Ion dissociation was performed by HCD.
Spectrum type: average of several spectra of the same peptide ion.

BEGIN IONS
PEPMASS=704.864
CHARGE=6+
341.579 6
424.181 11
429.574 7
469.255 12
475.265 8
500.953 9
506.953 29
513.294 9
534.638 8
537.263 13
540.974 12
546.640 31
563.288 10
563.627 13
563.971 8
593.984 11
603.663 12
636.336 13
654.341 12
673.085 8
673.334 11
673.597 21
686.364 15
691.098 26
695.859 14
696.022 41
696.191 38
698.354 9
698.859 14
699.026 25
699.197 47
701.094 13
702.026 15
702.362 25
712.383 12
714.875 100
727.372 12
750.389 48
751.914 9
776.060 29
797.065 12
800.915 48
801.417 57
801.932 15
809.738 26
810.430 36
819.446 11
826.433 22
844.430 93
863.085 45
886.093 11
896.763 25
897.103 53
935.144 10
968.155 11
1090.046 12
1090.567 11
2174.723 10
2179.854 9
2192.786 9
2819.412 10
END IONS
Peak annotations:
686.364	y12++
714.875	y13++ +G
750.389	y14++ +A
800.915	y15++ +T
844.430	y16++ +S
563.288	y16+++
1090.046	y21++
776.060	y22+++ +F
809.738	y23+++ +T
863.085	y24+++ +C[+57.0215]
896.763	y25+++ +T
968.155	y27+++ +TL
654.341	b7
712.383	b14++
819.446	b16++ +LT
424.181	b5-H2O
537.263	b6-H2O
636.336	b7-H2O
1090.567	b11-H2O
702.026	precursor-NH3^6
513.294	int. GWIR
563.627	y16+++ iso1
563.971	y16+++ iso2
801.417	y15++ iso1
801.932	y15++ iso2
897.103	y25+++ iso1
Best match: ESGPALVKPTQTLTLTC[+57.0215]TFSGFSLSTAGM[+15.9949]SVGWIRQPPGK, moderate; ESGPALVKPTQTLTLTC[+57.0215]TFSGFSLSTAGMSVGW[+15.9949]IRQPPGK, very low
Positional isomers that this scan does not fully resolve.